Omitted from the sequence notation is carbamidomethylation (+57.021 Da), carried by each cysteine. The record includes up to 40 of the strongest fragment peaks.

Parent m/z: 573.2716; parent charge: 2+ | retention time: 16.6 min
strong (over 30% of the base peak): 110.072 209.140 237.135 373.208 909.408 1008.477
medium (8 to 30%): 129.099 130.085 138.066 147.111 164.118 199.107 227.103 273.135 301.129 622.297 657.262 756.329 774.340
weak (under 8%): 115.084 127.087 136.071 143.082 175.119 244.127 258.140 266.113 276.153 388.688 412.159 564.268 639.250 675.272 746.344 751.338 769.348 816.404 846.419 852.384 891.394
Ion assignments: [(110.072, "immonium H"), (909.408, "y10"), (209.140, "a2"), (237.135, "b2"), (1008.477, "y11"), (622.297, "y7"), (276.153, "y3"), (564.268, "precursor-H2O++"), (891.394, "y10-H2O"), (751.338, "y8"), (852.384, "y9")]
Likeliest peptide: HVGTEGSMATVG (90%)
Formula: C46H76N14O18S
Precursor error: +9.0 ppm
Matched intensity: 57%
Bond coverage: 6 of 11
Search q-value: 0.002
Protein: BPI fold-containing family B member 2 (BPIFB2, Q8N4F0)
Location: 247-258
Cleavage: one end was not made by the enzyme
Stretches of unproven order: G6-A9, T10-G12

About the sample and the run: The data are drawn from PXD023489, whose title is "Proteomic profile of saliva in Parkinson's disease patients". The sample analysed here came from Homo sapiens. Recorded for this sample: material: saliva. Peptides were produced with trypsin as the protease. The mass spectrometer used for acquisition was Q Exactive.